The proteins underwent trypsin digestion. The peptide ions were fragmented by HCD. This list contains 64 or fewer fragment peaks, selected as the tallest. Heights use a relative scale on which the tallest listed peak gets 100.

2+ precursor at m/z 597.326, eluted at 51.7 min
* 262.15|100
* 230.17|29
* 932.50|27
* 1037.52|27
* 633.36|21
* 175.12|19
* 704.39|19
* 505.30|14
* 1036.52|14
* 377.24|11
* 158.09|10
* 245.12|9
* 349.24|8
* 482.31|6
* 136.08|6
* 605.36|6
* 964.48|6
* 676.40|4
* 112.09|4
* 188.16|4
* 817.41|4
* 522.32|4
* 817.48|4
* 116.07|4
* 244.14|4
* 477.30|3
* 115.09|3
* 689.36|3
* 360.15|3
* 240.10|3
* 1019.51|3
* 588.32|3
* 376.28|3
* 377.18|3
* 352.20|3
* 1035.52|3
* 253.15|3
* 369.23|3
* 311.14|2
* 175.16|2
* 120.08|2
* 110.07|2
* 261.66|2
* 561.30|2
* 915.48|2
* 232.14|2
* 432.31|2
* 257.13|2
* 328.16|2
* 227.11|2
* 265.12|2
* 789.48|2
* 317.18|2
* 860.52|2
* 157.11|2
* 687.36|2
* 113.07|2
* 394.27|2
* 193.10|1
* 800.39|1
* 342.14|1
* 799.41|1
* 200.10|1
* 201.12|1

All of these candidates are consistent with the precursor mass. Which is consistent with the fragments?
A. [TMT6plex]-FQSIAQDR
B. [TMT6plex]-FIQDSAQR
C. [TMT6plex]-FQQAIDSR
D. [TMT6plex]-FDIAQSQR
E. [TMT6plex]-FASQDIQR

Final answer: C, [TMT6plex]-FQQAIDSR. Count of matched b and y ions: 6 for A, 3 for B, 12 for C, 4 for D and 3 for E.

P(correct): 0.99
What each peak is: immonium R-NH3 (112.09), immonium F (120.08), y1-H2O (157.11), y1-NH3 (158.09), y1 (175.12), QA internal (200.10), whole tag (230.17), y2-H2O (244.14), y2-NH3 (245.12), QQ internal (257.13), y2 (262.15), QQA internal (328.16), a1 (349.24), y3-NH3 (360.15), y3 (377.18), b1 (377.24), a2 (477.30), b2 (505.30), y5 (561.30), parent-H2O²⁺ (588.32), a3 (605.36), b3 (633.36), a4 (676.40), b4-NH3 (687.36), y6 (689.36), b4 (704.39), a5 (789.48), y7-H2O (799.41), y7-NH3 (800.39), y7 (817.41), b5 (817.48), b6-NH3 (915.48), b6 (932.50)